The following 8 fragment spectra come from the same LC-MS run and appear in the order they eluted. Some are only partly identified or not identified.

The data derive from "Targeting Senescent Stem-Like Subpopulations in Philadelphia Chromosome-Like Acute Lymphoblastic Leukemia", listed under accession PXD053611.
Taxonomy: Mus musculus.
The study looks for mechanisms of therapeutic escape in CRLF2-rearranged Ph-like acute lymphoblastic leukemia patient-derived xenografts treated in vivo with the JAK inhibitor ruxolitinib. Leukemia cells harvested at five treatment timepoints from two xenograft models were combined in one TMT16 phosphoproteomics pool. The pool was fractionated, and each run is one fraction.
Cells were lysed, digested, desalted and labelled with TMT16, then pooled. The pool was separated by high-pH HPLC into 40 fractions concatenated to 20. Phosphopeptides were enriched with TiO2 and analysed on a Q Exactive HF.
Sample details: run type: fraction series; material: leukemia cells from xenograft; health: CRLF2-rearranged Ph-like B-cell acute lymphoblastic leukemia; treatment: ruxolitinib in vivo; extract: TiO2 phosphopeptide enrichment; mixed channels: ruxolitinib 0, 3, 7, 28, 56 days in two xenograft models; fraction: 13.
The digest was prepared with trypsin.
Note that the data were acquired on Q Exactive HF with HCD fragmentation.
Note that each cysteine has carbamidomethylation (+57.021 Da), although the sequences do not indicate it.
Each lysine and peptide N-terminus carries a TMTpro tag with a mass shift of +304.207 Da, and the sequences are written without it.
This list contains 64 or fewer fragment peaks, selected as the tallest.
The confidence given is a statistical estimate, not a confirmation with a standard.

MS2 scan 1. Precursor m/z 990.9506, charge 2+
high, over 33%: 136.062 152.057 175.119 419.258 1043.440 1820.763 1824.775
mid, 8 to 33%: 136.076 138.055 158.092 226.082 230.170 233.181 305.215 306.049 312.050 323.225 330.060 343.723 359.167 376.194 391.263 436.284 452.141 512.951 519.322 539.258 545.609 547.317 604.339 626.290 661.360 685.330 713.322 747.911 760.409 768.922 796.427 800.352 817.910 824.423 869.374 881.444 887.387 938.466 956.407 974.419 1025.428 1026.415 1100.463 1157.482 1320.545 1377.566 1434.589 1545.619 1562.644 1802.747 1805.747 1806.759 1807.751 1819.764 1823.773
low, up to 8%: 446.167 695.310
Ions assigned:
175.119,y1
376.194,y4
539.258,y5
626.290,y6
713.322,y7
800.352,y8
887.387,y9
974.419,y10
1043.440,y11
1100.463,y12
1157.482,y13
1320.545,y14
1377.566,y15
1434.589,y16
1562.644,y17
419.258,b1
547.317,b2
604.339,b3
661.360,b4
824.423,b5
881.444,b6
938.466,b7
158.092,y1-NH3
359.167,y4-NH3
695.310,y7-H2O
869.374,y9-H2O
956.407,y10-H2O
1025.428,y11-H2O
1026.415,y11-NH3
1545.619,y17-NH3
391.263,a1
519.322,a2
796.427,a5
136.076,Imm-Y
305.215,whole tag
Best candidate: NQGGYGGS[Dehydrated]SSSSSYGSGR - long shot or NQGGYGGSS[Dehydrated]SSSSYGSGR - long shot or NQGGYGGSSS[Dehydrated]SSSYGSGR - long shot

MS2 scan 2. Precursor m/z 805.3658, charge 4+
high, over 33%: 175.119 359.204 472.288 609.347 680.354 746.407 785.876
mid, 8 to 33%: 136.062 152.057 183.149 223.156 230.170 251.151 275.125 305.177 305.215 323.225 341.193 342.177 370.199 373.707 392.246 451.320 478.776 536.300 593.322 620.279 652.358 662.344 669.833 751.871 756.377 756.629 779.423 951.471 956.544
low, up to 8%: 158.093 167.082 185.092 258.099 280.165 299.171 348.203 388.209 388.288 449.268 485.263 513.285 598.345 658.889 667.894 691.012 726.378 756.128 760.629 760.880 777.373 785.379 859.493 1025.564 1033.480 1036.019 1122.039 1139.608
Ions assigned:
175.119,y1
359.204,y3
472.288,y4
609.347,y5
305.177,y5(2+)
746.407,y6
373.707,y6(2+)
859.493,y7
956.544,y8
478.776,y8(2+)
392.246,b1
449.268,b2
536.300,b3
593.322,b4
680.354,b5
779.423,b6
951.471,b8
669.833,b12(2+)
158.093,y1-NH3
341.193,y3-H2O
342.177,y3-NH3
1025.564,y9-H3PO4
513.285,y9-H3PO4(2+)
1139.608,y10-H3PO4
726.378,y13-H3PO4(2+)
662.344,b5-H2O
652.358,a5
167.082,internal-SP-H2O
185.092,internal-SP
223.156,internal-IH-CO
251.151,internal-IH
275.125,internal-HH
348.203,internal-PIH
388.209,internal-IHH
485.263,internal-PIHH
598.345,internal-PIHHI
305.215,whole tag
Best candidate: SGSGSVGN[Deamidated]GSSRY[Phospho]SPSQNS[Phospho]PIHHIPSR via the M+1 peak - very likely
Elemental formula: C121[13C]7H204N40[15N]2O51P2

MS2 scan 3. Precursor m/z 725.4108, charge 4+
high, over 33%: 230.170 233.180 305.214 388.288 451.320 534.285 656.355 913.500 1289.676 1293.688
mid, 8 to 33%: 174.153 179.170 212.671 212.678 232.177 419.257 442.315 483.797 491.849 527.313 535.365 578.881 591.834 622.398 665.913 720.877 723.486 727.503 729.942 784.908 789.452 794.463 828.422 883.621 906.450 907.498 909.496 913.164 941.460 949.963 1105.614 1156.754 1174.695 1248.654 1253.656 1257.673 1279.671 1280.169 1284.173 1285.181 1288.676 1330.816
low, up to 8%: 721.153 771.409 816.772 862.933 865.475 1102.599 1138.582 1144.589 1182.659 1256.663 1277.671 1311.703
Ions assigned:
451.320,y1
883.621,y2
442.315,y2(2+)
491.849,y3(2+)
535.365,y4(2+)
419.257,b1
906.450,b11-NH3(2+)
949.963,b12-NH3(2+)
305.214,whole tag
Best candidate: NEKSEEEQ[Deamidated]SSASVKK via the M+1 peak - long shot or NEKSEEEQSSASVKK via the M+2 peak - long shot or N[Deamidated]EKSEEEQSSASVKK via the M+1 peak - long shot

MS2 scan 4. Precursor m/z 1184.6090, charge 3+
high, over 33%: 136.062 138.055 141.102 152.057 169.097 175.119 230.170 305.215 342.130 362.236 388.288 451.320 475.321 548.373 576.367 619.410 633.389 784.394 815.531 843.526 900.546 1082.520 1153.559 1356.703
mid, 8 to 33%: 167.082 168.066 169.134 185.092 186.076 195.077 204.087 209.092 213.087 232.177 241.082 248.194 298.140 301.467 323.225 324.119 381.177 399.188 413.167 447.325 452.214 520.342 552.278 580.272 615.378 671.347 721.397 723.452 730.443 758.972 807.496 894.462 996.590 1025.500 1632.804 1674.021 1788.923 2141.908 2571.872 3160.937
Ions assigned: none made
Best candidate: unassigned

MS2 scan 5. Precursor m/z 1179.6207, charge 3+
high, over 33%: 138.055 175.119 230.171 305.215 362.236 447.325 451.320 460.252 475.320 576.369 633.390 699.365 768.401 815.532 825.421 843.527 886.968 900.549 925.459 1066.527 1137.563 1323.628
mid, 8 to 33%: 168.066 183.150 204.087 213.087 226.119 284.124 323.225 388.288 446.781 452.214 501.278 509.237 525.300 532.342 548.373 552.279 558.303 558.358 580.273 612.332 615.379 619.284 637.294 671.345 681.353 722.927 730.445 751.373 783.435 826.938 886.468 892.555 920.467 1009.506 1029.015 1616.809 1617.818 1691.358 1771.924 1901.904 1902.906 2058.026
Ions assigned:
175.119,y1
362.236,b1
475.320,b2
576.369,b3
633.390,b4
730.445,b5
843.527,b6
900.549,b7
1137.563,y13-H2O
1323.628,y15-H2O
1029.015,y19-NH3(2+)
558.358,b3-H2O
615.379,b4-H2O
447.325,a2
548.373,a3
815.532,a6
226.119,internal-GPA
452.214,internal-PP[Oxidation]GPS
509.237,internal-PP[Oxidation]GPSG
305.215,whole tag
Best candidate: GLTGPIGPP[Oxidation]GPAGANGEKGEVGPP[Oxidation]GPSGSTGAR - long shot

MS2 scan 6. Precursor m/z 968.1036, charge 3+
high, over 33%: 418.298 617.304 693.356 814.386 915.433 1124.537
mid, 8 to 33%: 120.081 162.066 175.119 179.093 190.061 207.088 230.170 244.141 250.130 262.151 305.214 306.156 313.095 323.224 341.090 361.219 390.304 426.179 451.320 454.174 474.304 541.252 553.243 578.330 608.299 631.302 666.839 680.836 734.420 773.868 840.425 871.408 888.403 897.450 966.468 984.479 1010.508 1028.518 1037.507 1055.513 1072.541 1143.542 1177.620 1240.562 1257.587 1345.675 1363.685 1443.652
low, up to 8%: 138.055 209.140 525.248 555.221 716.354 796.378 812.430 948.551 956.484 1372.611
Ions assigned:
175.119,y1
262.151,y2
361.219,y3
474.304,y4
814.386,y6
915.433,y7
1028.518,y8
1143.542,y9
1257.587,y10
1372.611,y11
1443.652,y12
418.298,b1
578.330,b2
693.356,b3
840.425,b4
897.450,b5
984.479,b6
1055.513,b7
244.141,y2-H2O
796.378,y6-H2O
1010.508,y8-H2O
1240.562,y10-NH3
966.468,b6-H2O
1037.507,b7-H2O
1124.537,b8-H3PO4
631.302,b9-H3PO4(2+)
680.836,b10-H3PO4(2+)
716.354,b11-H3PO4(2+)
773.868,b12-H3PO4(2+)
888.403,b14-H3PO4(2+)
390.304,a1
812.430,a4
956.484,a6
313.095,internal-PY[Phospho]-CO
341.090,internal-PY[Phospho]
454.174,internal-PY[Phospho]L
553.243,internal-PY[Phospho]LV
555.221,internal-ITPY[Phospho]
120.081,Imm-F
305.214,whole tag
Best candidate: LCDFGSAS[Phospho]HVADNDITPY[Phospho]LVSR via the M+1 peak - near certain
Elemental formula: C113[13C]7H188N30[15N]2O45P2S

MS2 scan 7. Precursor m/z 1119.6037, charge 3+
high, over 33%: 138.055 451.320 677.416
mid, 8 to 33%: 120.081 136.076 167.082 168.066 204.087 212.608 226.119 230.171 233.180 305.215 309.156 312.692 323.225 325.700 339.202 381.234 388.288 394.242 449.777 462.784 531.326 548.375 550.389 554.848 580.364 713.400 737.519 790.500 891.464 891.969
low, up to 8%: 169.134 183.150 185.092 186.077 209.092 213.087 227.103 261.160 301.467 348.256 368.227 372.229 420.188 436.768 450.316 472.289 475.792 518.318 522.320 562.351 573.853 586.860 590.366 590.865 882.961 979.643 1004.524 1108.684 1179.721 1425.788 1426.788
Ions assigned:
451.320,y1
580.364,y2
677.416,y3
790.500,y4
737.519,b1
979.643,b3
1108.684,b4
554.848,b4(2+)
1179.721,b5
590.366,b5(2+)
1425.788,b7
713.400,b7(2+)
562.351,y2-H2O
891.464,b11-H3PO4(2+)
339.202,internal-PQL
120.081,Imm-F
305.215,whole tag
590.865,b5(2+)+i
891.969,b11-H3PO4(2+)+i
1426.788,b7+i
Best candidate: KIEEAMDGSET[Phospho]PQLFTVLPEK via the M+2 peak - likely or KIEEAMDGS[Phospho]ETPQLFTVLPEK via the M+2 peak - long shot

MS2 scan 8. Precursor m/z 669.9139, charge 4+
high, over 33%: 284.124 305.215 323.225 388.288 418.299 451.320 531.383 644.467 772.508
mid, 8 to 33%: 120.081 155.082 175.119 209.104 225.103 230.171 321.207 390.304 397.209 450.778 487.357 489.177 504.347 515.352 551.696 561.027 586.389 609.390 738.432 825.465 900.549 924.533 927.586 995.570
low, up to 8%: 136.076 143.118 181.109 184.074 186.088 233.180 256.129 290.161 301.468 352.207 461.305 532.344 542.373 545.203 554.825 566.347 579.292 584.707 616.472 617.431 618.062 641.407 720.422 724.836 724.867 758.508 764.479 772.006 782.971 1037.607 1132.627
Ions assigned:
451.320,y1
609.390,y3
738.432,y4
825.465,y5
924.533,y6
995.570,y7
1132.627,y8
782.971,y9(2+)
418.299,b1
531.383,b2
644.467,b3
927.586,b6
772.508,b9(2+)
561.027,b10(3+)
584.707,b11(3+)
720.422,y4-H2O
390.304,a1
616.472,a3
155.082,internal-PG
181.109,internal-HA-CO
209.104,internal-HA
284.124,internal-PGE
397.209,internal-LPGE
504.347,internal-AK
617.431,internal-LAK
641.407,internal-AKH
900.549,internal-PGELAK
305.215,whole tag
Best candidate: LLLPGELAKHAVSEGTK via the M+1 peak - near certain
Elemental formula: C103[13C]21H210N24[15N]6O33